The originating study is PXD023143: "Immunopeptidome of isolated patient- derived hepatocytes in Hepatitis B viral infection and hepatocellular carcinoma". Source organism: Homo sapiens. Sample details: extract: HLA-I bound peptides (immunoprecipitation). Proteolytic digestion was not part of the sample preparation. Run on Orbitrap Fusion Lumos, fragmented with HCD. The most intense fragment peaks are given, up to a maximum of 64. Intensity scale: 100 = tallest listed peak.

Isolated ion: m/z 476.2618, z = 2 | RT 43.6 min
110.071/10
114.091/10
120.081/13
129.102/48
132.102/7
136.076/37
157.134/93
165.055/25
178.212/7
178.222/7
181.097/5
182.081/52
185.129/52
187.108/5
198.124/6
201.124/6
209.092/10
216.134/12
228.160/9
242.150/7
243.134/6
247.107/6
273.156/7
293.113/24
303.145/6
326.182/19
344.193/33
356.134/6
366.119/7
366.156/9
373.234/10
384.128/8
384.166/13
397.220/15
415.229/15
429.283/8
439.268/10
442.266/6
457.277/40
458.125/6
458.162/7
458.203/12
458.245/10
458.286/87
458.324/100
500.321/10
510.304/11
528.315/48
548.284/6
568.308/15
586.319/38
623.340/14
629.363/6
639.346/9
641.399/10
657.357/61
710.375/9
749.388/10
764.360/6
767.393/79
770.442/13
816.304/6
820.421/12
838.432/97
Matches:
1. IAGSKALEY (prob. 0.99)
Mods: none
Calculated monoisotopic mass: 950.5073 Da
Precursor mass error: +1.8 ppm
Share of listed intensity explained: 52%
Backbone bonds with an ion: 8 of 8
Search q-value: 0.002
Measured neutral mass: 950.509 Da
Peaks accounted for: imm(Y) (136.076); a2 (157.134); y1 (182.081); b2 (185.129); internal SK-18 (198.124); internal SK (216.134); b3 (242.150); internal LE (243.134); internal GSK (273.156); y2-18 (293.113); internal AGSK (344.193); a5 (429.283); b5-18 (439.268); internal KALE (442.266); b5 (457.277); a6 (500.321); b6-18 (510.304); b6 (528.315); y5 (623.340); b7 (641.399); y6 (710.375); y7-18 (749.388); y7 (767.393); b8 (770.442); y8-18 (820.421); y8 (838.432)